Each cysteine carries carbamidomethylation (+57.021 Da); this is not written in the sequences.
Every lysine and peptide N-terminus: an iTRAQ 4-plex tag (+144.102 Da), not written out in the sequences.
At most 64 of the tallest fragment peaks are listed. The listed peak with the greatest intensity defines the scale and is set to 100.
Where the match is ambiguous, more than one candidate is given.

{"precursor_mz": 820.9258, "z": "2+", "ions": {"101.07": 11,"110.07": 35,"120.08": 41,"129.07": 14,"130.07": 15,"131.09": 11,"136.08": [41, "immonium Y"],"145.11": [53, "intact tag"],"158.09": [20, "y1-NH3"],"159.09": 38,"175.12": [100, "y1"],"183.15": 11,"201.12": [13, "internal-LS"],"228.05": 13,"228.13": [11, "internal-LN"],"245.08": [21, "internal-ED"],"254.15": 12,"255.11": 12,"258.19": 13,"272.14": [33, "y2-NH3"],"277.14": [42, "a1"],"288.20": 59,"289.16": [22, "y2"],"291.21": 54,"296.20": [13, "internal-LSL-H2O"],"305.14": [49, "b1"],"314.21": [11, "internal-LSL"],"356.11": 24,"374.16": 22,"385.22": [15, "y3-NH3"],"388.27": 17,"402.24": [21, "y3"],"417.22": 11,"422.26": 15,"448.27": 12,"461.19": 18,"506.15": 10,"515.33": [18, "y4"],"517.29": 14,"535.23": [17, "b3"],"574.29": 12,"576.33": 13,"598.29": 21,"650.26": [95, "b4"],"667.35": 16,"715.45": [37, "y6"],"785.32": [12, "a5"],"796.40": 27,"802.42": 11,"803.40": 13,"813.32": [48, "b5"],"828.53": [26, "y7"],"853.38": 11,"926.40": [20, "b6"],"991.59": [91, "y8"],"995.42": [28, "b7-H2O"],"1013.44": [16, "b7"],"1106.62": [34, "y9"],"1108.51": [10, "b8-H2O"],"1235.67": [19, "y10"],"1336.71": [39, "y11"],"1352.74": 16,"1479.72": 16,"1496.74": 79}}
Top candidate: CTEDYLSLILNR
Probability correct: 0.99
Mods: only the fixed ones; Chemical formula: C68[13C]3H117N18[15N]O23S; Calculated mass: 1639.8361 Da; Intensity explained: 58%; Bonds covered: 11 of 11; Protein match: Albumin (ALB, P02769); Neutral mass: 1639.837 Da; Termini: one end was not made by the enzyme; Order not fixed by the main ion series: none

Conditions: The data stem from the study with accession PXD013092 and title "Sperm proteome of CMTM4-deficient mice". Source organism: Mus musculus. Cmtm4 knockout mice made by CRISPR-Cas9 show male infertility. Sperm proteins from pooled knockout and wild-type mice were compared by iTRAQ-labelled quantitative proteomics. Recorded for this sample: material: sperm; itraq mix: Cmtm4 knockout and wild type. Proteins were digested with trypsin. Spectra were acquired on Q Exactive.